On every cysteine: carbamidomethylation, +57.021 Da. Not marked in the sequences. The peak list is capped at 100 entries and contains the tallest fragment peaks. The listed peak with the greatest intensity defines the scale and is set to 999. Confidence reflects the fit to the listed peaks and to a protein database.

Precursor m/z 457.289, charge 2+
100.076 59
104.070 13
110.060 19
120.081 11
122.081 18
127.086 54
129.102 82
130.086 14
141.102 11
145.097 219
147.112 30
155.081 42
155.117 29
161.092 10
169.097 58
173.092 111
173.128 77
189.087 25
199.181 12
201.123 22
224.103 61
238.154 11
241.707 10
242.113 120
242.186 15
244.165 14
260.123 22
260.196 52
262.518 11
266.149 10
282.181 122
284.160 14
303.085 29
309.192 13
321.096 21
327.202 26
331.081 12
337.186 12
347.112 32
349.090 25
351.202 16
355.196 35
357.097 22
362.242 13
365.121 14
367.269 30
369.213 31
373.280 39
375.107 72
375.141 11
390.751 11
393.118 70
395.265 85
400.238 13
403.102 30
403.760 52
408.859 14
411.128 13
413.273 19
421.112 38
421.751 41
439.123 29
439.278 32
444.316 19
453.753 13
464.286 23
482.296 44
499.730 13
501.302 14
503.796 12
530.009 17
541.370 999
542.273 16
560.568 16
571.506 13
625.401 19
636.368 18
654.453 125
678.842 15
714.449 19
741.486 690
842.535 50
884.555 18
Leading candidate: ATSIPAILK (99%)
Mods: none
Chemical formula: C42H76N10O12
Calculated mass: 912.5644 Da
Intensity explained: 71%
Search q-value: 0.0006
Fragment ions:
129.102,y(1)-H2O
130.086,y(1)-NH3
141.102,internal PA-CO
145.097,a(2)
147.112,y(1)
155.081,b(2)-H2O
161.092,internal TS-CO
169.097,internal PA
173.092,b(2)
173.128,internal SI-CO
189.087,internal TS
201.123,internal SI
242.113,b(3)-H2O
242.186,y(2)-H2O
260.123,b(3)
260.196,y(2)
282.181,internal IPA
355.196,b(4)-H2O
362.242,y(7)-H2O²⁺
369.213,internal SIPA
373.280,y(3)
395.265,internal IPAI
444.316,y(4)
541.370,y(5)
636.368,b(7)-H2O
654.453,y(6)
741.486,y(7)
842.535,y(8)

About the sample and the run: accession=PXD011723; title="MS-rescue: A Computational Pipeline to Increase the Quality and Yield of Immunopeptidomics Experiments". Sample species: Homo sapiens. No protease was used to prepare these peptides. Data were collected on Orbitrap Fusion Lumos.